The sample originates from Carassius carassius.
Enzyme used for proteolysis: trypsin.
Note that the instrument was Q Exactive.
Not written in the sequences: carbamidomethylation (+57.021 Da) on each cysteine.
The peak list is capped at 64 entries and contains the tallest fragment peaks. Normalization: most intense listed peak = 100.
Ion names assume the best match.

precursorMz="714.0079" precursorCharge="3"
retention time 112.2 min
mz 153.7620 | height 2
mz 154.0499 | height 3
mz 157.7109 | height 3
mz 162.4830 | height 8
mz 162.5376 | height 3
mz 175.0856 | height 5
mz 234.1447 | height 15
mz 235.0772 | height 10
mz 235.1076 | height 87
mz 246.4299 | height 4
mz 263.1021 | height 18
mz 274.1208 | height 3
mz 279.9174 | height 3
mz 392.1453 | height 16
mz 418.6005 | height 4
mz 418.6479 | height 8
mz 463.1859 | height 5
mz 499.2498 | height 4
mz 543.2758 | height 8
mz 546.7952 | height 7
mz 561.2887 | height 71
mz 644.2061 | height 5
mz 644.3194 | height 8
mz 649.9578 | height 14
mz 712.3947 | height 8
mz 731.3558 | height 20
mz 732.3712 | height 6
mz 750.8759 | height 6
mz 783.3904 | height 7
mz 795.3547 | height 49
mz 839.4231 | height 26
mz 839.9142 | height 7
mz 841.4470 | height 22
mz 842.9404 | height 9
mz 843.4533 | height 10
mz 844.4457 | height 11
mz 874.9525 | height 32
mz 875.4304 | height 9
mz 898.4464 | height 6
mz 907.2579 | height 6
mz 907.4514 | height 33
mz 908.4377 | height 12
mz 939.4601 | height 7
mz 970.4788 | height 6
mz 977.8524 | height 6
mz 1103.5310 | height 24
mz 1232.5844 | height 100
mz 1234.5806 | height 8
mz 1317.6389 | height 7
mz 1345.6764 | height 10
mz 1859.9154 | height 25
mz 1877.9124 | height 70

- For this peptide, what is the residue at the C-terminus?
  Lysine, K.

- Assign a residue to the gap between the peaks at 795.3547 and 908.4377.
  Delta = 113.0830; match: leucine or isoleucine (L/I) (residue mass 113.0841).

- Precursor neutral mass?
  2139.002 Da = 3 × (m/z − 1.00728).

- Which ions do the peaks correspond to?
  m/z 234.1447: y2
m/z 561.2887: y5
m/z 795.3547: y7
m/z 908.4377: y8
m/z 839.4231: y14^2
m/z 874.9525: y15^2
m/z 1877.9124: y16
m/z 939.4601: y16^2
m/z 263.1021: b2
m/z 392.1453: b3
m/z 463.1859: b4
m/z 732.3712: b6
m/z 1103.5310: b9
m/z 1232.5844: b10
m/z 1345.6764: b11
m/z 543.2758: y5-H2O
m/z 731.3558: y7-CH4SO
m/z 844.4457: y8-CH4SO
m/z 842.9404: y15-CH4SO^2
m/z 1859.9154: y16-H2O
m/z 235.1076: a2

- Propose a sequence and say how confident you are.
  DFEALRLEEEISM(+15.99)PTESK
Match confidence: secure, 99%
Also possible: n/a

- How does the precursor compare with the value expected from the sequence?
  The m/z calculates to 714.0087, so the error is -1.1 ppm.

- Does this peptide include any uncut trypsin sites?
  1 found, after R6.